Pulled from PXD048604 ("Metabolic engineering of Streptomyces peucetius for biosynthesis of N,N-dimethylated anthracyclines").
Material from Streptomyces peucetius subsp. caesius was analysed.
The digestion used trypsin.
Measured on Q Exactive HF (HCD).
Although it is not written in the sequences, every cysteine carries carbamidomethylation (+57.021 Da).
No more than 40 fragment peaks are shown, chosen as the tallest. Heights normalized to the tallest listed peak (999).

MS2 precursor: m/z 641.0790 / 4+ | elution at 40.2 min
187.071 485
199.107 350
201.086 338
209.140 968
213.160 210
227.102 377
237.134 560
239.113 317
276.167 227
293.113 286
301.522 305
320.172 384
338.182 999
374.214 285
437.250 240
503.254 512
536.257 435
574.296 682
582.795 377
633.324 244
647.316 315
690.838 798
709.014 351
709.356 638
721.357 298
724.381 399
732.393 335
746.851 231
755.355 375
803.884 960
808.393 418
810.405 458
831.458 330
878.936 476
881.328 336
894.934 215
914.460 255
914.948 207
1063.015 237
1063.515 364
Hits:
1. VTHVPAEAHGDERGALLSFAEAQR, 0.90
PTMs: none; Molecular formula: C110H173N35O36; Monoisotopic mass: 2560.2782 Da; Intensity explained: 41%; Backbone bonds with an ion: 11 of 23; Precursor neutral mass: 2560.287 Da; Order taken from the database: V1-H3, P5-E7, G10-D11, E12-L17, A22-R24
Annotation:
| m/z | ion |
|---|---|
| 338.182 | b3 |
| 574.296 | y5 |
| 503.254 | y4 |
| 878.936 | y16 2+ |
| 810.405 | y15 2+ |
| 808.393 | y7 |
| 724.381 | y13 2+ |
| 320.172 | b3-H2O |
| 755.355 | b15-H2O 2+ |
| 1063.515 | y20 2+ iso1 |
| 709.014 | y20 3+ |
| 721.357 | y6 |
| 374.214 | y3 |
| 914.460 | y17 2+ |
| 437.250 | b4 |
| 1063.015 | y20 2+ |